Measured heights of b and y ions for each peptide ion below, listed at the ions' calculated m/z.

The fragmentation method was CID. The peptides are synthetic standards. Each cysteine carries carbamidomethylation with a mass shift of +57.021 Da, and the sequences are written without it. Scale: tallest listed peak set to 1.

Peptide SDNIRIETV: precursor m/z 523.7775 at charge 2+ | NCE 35
[203.07 0.05] b2
[219.13 0.34] y2
[309.18 0.01] y5(2+)
[317.11 0.05] b3
[348.18 0.04] y3
[350.19 0.01] b6(2+)
[365.73 0.01] y6(2+)
[414.71 0.05] b7(2+)
[422.75 0.07] y7(2+)
[430.19 0.10] b4
[461.26 0.07] y4
[465.24 1.00] b8(2+)
[480.26 0.01] y8(2+)
[586.29 0.16] b5
[617.36 0.28] y5
[699.38 0.18] b6
[730.45 0.06] y6
[828.42 0.66] b7
[844.49 0.14] y7
[929.47 0.21] b8
[959.52 0.01] y8

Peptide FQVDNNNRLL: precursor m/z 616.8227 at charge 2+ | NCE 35
[245.19 0.07] y2
[276.13 0.57] b2
[315.19 0.01] y5(2+)
[372.21 0.03] y6(2+)
[375.20 0.17] b3
[401.29 0.12] y3
[479.26 0.05] y8(2+)
[490.23 0.11] b4
[494.73 0.17] b8(2+)
[515.33 0.09] y4
[543.29 0.19] y9(2+)
[551.28 1.00] b9(2+)
[604.27 0.05] b5
[629.37 0.09] y5
[718.32 0.03] b6
[743.42 0.19] y6
[832.36 0.02] b7
[858.44 0.49] y7
[957.51 0.87] y8
[988.46 0.11] b8
[1085.57 0.02] y9
[1101.54 0.01] b9

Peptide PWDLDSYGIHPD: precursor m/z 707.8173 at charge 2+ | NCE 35
[231.10 0.22] y2
[284.14 0.26] b2
[351.17 0.02] y6(2+)
[368.16 0.19] y3
[399.17 0.53] b3
[452.20 0.02] y8(2+)
[481.24 0.06] y4
[512.25 0.23] b4
[538.26 0.35] y5
[566.25 0.04] y10(2+)
[592.77 0.32] b10(2+)
[627.28 0.75] b5
[641.30 0.81] b11(2+)
[659.29 0.19] y11(2+)
[701.33 0.10] y6
[714.31 0.03] b6
[788.36 0.51] y7
[877.37 0.13] b7
[903.38 0.56] y8
[934.39 0.07] b8
[1016.47 0.33] y9
[1047.48 0.30] b9
[1131.50 1.00] y10
[1184.54 0.55] b10
[1281.59 0.01] b11
[1317.57 0.09] y11

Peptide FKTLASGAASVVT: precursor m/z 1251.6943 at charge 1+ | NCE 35
[377.22 0.01] b3
[476.27 0.01] y5
[490.30 0.01] b4
[547.31 0.01] y6
[561.34 0.02] b5
[604.33 0.01] y7
[648.37 0.03] b6
[691.36 0.01] y8
[705.39 0.01] b7
[762.40 0.01] y9
[776.43 0.08] b8
[847.47 0.17] b9
[875.48 0.02] y10
[934.50 0.13] b10
[976.53 0.01] y11
[1033.57 0.74] b11
[1104.63 0.03] y12
[1132.64 1.00] b12

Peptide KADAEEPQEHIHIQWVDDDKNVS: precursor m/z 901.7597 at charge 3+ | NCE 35
[258.13 0.01] b5(2+)
[315.17 0.09] b3
[319.16 0.03] y3
[339.16 0.01] y6(2+)
[371.17 0.04] b7(2+)
[386.20 0.05] b4
[435.20 0.01] b8(2+)
[446.21 0.02] y8(2+)
[447.26 0.10] y4
[515.25 0.09] b5
[539.25 0.05] y9(2+)
[562.28 0.16] y5
[568.25 0.17] b10(2+)
[603.28 0.02] y10(2+)
[624.80 0.11] b11(2+)
[644.29 0.28] b6
[659.82 0.03] y11(2+)
[677.31 0.21] y6
[693.33 0.48] b12(2+)
[728.35 0.12] y12(2+)
[741.34 0.12] b7
[749.87 0.71] b13(2+)
[784.89 0.17] y13(2+)
[792.34 0.26] y7
[813.90 0.84] b14(2+)
[853.42 0.14] y14(2+)
[869.40 0.42] b8
[891.41 0.17] y8
[906.94 0.14] b15(2+)
[956.47 0.73] b16(2+)
[981.97 0.04] y16(2+)
[998.44 0.14] b9
[1013.98 0.64] b17(2+)
[1030.50 0.53] y17(2+)
[1071.50 0.82] b18(2+)
[1077.48 0.15] y9
[1095.02 0.14] y18(2+)
[1129.01 1.00] b19(2+)
[1135.50 0.08] b10
[1159.54 0.12] y19(2+)
[1193.06 0.63] b20(2+)
[1195.06 0.30] y20(2+)
[1205.54 0.12] y10
[1248.59 0.20] b11
[1252.57 0.23] y21(2+)
[1288.09 0.11] y22(2+)
[1299.61 0.04] b22(2+)
[1318.63 0.11] y11
[1385.64 0.03] b12
[1455.69 0.06] y12
[1498.73 0.07] b13
[1568.77 0.02] y13
[1626.79 0.01] b14
[1705.83 0.01] y14

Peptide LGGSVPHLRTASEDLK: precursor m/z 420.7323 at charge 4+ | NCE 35
[147.11 0.01] y1
[171.11 0.03] b2
[188.12 0.01] y3(2+)
[228.13 0.01] b3
[260.20 0.26] y2
[296.15 0.01] y5(2+)
[306.52 0.01] b9(3+)
[307.17 0.01] y8(3+)
[324.68 0.01] b7(2+)
[331.67 0.01] y6(2+)
[340.20 0.01] b10(3+)
[344.86 0.01] y9(3+)
[363.88 0.01] b11(3+)
[375.22 0.01] y3
[381.22 0.01] b8(2+)
[382.20 0.01] y7(2+)
[390.55 0.01] y10(3+)
[414.23 0.01] b5
[435.90 0.01] b13(3+)
[455.92 0.02] y12(3+)
[459.27 0.01] b9(2+)
[460.25 0.01] y8(2+)
[474.24 0.80] b14(3+)
[484.93 0.02] y13(3+)
[503.94 0.39] y14(3+)
[504.27 0.39] y4
[509.79 0.01] b10(2+)
[511.94 0.01] b15(3+)
[522.95 1.00] y15(3+)
[545.31 0.01] b11(2+)
[585.32 0.01] y10(2+)
[591.30 0.01] y5
[633.84 0.22] y11(2+)
[648.35 0.01] b7
[662.34 0.01] y6
[683.38 0.01] y12(2+)
[710.86 0.02] b14(2+)
[726.89 0.01] y13(2+)
[755.40 0.01] y14(2+)
[763.38 0.01] y7
[767.40 0.01] b15(2+)
[919.48 0.01] y8
[1032.57 0.01] y9